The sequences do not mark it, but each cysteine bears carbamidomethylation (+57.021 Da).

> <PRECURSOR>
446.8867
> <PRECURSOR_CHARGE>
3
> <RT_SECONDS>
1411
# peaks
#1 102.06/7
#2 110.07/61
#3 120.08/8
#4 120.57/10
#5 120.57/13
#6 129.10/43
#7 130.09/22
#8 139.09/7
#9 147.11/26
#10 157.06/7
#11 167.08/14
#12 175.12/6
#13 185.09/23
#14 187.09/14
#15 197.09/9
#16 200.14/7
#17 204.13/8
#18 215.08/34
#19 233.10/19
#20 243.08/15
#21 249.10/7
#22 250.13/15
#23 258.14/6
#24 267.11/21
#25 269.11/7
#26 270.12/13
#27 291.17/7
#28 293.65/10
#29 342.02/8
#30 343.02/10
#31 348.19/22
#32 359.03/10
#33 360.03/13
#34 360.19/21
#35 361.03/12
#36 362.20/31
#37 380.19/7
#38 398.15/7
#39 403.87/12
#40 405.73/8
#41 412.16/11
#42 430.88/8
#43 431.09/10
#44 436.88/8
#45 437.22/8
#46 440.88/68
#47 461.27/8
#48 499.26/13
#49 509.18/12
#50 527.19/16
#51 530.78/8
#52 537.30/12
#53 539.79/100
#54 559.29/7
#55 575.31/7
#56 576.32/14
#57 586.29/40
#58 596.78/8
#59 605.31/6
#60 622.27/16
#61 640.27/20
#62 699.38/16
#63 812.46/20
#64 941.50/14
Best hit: [+42.0106]-SMHELISHGGTK
Estimated probability: 90%
Could also be: none in contention
PTMs: acetylation on the N-terminus
Elemental formula: C56H91N17O19S
Backbone bonds with an ion: 9 of 11
Protein match: Mitotic chromosome and X-chromosome-associated protein mix-1 (mix-1, Q09591)
Measured neutral mass: 1337.638 Da
Labelled peaks: 539.79 y10^2; 440.88 precursor-H2O^3; 110.07 Imm-H; 129.10 y1-H2O; 586.29 y6; 362.20 y4; 147.11 y1; 130.09 y1-NH3; 267.11 internal HE; 360.19 y10^3; 640.27 b5; 812.46 y8; 233.10 a2; 699.38 y7; 527.19 b4; 622.27 b5-H2O; 250.13 y5^2; 243.08 b2-H2O; 941.50 y9; 499.26 y5; 509.18 b4-H2O; 403.87 y11^3; 293.65 y6^2; 596.78 b11^2; 530.78 y10-H2O^2; 102.06 a1; 380.19 internal HEL; 269.11 internal MH; 398.15 b3; 249.10 internal HE-H2O; 605.31 y11^2

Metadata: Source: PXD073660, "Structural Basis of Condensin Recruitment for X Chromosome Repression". Organism of origin: Caenorhabditis elegans. Digested with trypsin. MS used: Orbitrap Ascend.